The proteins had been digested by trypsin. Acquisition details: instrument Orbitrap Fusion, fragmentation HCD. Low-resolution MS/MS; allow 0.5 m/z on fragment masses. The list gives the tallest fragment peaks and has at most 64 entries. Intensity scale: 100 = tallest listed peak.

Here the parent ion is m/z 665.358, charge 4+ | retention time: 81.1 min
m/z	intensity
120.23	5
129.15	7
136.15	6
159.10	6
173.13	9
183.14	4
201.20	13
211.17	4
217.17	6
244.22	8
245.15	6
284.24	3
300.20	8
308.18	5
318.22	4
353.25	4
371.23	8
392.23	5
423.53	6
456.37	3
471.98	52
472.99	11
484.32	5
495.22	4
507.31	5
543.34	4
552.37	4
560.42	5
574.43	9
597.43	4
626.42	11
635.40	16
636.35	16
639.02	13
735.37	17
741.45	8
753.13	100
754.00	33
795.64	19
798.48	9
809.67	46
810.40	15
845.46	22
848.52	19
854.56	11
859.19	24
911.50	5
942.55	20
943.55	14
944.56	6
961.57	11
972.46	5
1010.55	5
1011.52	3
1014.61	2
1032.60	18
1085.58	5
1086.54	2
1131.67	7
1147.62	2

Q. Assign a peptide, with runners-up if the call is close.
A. MLTEERHLHELDIVPPLPFFPK
Certainty: 99%

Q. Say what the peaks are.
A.
y2+ 244.22
y5+ 635.40
y7+ 845.46
y8+ 942.55
y8++ 471.98
b8+ 1010.55
b9+ 1147.62
b9++ 574.43
b10++ 639.02
b12++ 753.13
b13++ 809.67
b14++ 859.19
y1-H2O+ 129.15
y11-H2O++ 626.42
a2+ 217.17
F immonium 120.23
y8+ iso1 943.55
b8+ iso1 1011.52

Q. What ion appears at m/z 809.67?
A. m/z 809.67 corresponds to b13++, i.e. the first 13 residues (MLTEERHLHELDI), charge 2+.

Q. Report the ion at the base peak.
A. It is b12++ at m/z 753.13: the first 12 residues (MLTEERHLHELD), charge 2+.